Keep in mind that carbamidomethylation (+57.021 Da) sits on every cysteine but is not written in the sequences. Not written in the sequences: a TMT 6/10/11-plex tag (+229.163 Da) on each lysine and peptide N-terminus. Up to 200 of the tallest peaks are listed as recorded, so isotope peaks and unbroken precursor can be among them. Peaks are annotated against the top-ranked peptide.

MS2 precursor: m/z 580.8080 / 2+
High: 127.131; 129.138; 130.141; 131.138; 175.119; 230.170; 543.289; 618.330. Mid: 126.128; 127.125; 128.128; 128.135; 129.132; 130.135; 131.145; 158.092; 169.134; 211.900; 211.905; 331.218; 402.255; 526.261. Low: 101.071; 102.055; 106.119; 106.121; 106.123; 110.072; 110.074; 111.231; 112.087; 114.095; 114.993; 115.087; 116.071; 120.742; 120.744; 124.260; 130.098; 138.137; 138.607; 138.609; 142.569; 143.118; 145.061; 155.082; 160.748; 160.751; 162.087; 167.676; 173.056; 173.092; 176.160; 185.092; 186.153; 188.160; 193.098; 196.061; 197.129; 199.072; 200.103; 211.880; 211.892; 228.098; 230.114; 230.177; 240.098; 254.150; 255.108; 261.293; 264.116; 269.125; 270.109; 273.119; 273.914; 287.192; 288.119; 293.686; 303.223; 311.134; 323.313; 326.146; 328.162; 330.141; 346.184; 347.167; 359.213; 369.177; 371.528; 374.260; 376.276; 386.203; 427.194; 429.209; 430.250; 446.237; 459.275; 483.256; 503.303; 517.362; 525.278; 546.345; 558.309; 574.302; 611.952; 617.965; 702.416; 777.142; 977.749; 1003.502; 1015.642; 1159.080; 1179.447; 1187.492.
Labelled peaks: 175.119 (y1 +R); 347.167 (y3 +GD); 446.237 (y4 +V); 543.289 (y5 +P); 331.218 (b1 +T); 402.255 (b2 +A); 503.303 (b3 +T); 618.330 (b4 +D); 158.092 (y1-17); 273.119 (y2-17); 330.141 (y3-17); 429.209 (y4-17); 525.278 (y5-18); 526.261 (y5-17); 303.223 (a1); 374.260 (a2); 145.061 (GD-28 internal); 155.082 (AT-18 internal); 169.134 (PV-28 internal); 173.056 (GD internal); 173.092 (AT internal); 197.129 (PV internal); 254.150 (PVG internal); 270.109 (ATD-18 internal); 288.119 (ATD internal); 369.177 (DPVG internal); 112.087 (imm(R-17)); 230.170 (tag ion); 126.128 (reporter); 127.125 (reporter); 127.131 (reporter); 128.128 (reporter); 128.135 (reporter); 129.132 (reporter); 129.138 (reporter); 130.135 (reporter); 130.141 (reporter); 131.138 (reporter); 131.145 (reporter)
Rank 1: TATDPVGDR
Assignment confidence: 0.99
Alternatives: n/a
PTMs: only the fixed ones | Formula: C45[13C]4H82N13[15N]O18 | Precursor mass error: -1.9 ppm | Share of listed intensity explained: 75% | Backbone bonds with an ion: 7 of 8 | Cleavage: one end was not made by the enzyme | Residues whose order the peaks leave open: G7-D8

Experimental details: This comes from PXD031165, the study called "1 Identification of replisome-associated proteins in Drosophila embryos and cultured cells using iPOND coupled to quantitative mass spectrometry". The analysed material came from Drosophila melanogaster. Recorded for this sample: material: whole embryos; time: 3-5 h after egg laying (post-MZT); extract: iPOND streptavidin pull-down of EdU-labelled nascent chromatin; multiplexed conditions: EdU pulse and thymidine chase replicates. Enzymatic digestion was performed using trypsin. Fragmentation mode: HCD.